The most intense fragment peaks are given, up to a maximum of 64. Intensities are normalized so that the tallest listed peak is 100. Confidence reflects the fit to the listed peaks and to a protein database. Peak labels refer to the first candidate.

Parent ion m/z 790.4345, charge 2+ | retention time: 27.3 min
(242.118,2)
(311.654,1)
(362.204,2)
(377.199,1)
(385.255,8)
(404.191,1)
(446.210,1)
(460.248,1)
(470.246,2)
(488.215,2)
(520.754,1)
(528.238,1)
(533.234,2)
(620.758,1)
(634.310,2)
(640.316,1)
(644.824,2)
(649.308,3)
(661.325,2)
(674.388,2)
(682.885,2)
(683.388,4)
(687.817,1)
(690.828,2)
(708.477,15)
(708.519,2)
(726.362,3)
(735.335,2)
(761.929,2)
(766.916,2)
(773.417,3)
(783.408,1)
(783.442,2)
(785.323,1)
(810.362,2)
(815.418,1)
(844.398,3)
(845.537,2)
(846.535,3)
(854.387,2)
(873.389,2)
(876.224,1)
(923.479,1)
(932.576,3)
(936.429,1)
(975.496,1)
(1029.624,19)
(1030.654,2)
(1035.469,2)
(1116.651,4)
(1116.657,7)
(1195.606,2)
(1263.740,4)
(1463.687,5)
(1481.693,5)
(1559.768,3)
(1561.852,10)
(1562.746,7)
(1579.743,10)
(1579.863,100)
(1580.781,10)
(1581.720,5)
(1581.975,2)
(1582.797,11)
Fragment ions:
- 385.255: y3+ +PLR
- 708.477: y6+ +PLL
- 845.537: y7+ +H
- 932.576: y8+ +S
- 1029.624: y9+ +P
- 1116.651: y10+ +S
- 1263.740: y11+ +F
- 682.885: y12++ +T
- 761.929: y14++ +AS
- 735.335: b8+
- 1195.606: b12+
- 674.388: y12-NH3++
- 446.210: b5-H2O+
- 533.234: b6-H2O+
- 854.387: b9-H2O+
- 1579.863: precursor+
Peptide matches: {"GASTFSPSHPLLPLR": "99%"}
PTMs: none; Molecular formula: C72H114N20O20; Taxon: Mus musculus; Stretches of unproven order: A2-S3, P10-L12, P13-R15

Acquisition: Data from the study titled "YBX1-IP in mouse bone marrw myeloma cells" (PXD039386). Sampled organism(s): Mus musculus. Conditions of this sample: material: bone marrow myeloma cells; treatment: immunoprecipitation with anti-YBX1 antibody; extract: YBX1 immunoprecipitate, in-gel trypsin digest. Proteins were cut into peptides with trypsin. Note that the data were acquired on Q Exactive HF with CID fragmentation.